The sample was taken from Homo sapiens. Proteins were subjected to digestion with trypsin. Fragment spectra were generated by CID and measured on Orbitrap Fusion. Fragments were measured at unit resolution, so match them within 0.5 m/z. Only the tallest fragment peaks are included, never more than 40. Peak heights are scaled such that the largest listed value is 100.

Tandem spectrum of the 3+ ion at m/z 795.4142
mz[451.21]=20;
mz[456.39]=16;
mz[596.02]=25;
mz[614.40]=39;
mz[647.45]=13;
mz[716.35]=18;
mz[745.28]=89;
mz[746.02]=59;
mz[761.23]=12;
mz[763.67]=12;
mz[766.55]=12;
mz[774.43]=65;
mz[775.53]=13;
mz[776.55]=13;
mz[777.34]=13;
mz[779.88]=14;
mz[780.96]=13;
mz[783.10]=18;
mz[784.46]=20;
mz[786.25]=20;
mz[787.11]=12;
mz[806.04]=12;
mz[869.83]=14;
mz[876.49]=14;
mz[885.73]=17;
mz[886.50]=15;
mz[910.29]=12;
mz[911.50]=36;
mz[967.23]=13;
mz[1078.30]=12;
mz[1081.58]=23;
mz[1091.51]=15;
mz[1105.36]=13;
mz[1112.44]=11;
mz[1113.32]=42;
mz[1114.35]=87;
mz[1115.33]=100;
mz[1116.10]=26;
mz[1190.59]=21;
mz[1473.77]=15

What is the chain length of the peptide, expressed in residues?
14 residues long.

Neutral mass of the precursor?
That works out to 2383.221 Da: (m/z − 1.00728) × 3.

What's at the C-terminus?
That is lysine (K).

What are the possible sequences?
[+304.2071]-FTYC[+57.0215]SQVLGLHC[+57.0215]YK[+304.2071] (prob. 99%)

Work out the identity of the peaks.
451.21 -> y1 | 456.39 -> y4++ | 596.02 -> b7++ | 614.40 -> y2 | 647.45 -> y8++ | 716.35 -> b3 | 746.02 -> y10-H2O++ | 774.43 -> y3 | 775.53 -> y3 isotope | 806.04 -> b11++ | 876.49 -> b4 | 911.50 -> y4 | 967.23 -> y13++ | 1081.58 -> y6 | 1091.51 -> b6 | 1190.59 -> b7 | 1473.77 -> b10

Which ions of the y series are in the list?
y1, y2, y3, y4, y6, y8 and y13.

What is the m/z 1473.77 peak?
The peak at m/z 1473.77 is the ion b10, which here means the first 10 residues (FTYCSQVLGL), charge 1+.

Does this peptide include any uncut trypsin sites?
The peptide contains none.